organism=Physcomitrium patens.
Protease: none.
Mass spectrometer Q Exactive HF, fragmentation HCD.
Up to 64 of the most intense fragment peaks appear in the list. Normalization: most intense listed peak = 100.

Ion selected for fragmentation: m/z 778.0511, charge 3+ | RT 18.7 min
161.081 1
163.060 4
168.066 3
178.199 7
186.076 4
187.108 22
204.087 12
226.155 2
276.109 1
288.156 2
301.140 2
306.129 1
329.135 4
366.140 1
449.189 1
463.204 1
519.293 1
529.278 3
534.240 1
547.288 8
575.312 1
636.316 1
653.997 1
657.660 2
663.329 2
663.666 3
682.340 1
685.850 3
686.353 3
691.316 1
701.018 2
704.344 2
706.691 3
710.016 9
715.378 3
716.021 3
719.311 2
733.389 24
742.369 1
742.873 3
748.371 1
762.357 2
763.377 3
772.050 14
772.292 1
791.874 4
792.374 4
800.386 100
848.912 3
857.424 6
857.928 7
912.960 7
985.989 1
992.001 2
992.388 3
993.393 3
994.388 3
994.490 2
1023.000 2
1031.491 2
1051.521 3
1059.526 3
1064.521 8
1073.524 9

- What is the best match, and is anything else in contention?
  REGYANAPGQRAVNDPKYGTPA (confidence 0.99)

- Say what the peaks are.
    187.108 y2
  226.155 internal PK
  288.156 y3
  547.288 internal PKYGT
  636.316 b12²⁺
  685.850 b13²⁺
  686.353 b13²⁺ isotope
  691.316 b6
  715.378 y7-H2O
  733.389 y7
  742.873 b14²⁺
  762.357 b7
  772.050 prec-H2O³⁺
  791.874 b15-NH3²⁺
  792.374 b15-NH3²⁺ isotope
  800.386 b15²⁺
  848.912 b16²⁺
  912.960 b17²⁺
  994.490 b18²⁺
  1023.000 b19²⁺
  1064.521 b20-H2O²⁺
  1073.524 b20²⁺

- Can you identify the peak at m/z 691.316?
  m/z 691.316 represents b6, namely the first 6 residues (REGYAN), charge 1+.

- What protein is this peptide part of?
  Uncharacterized protein (LOC112281375, A9SPV7), residues 149 to 170.

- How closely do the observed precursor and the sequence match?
  Since the calculated m/z is 778.0525, the error works out to -1.8 ppm.

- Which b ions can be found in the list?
  b6, b7, b12, b13, b14, b15, b16, b17, b18, b19 and b20.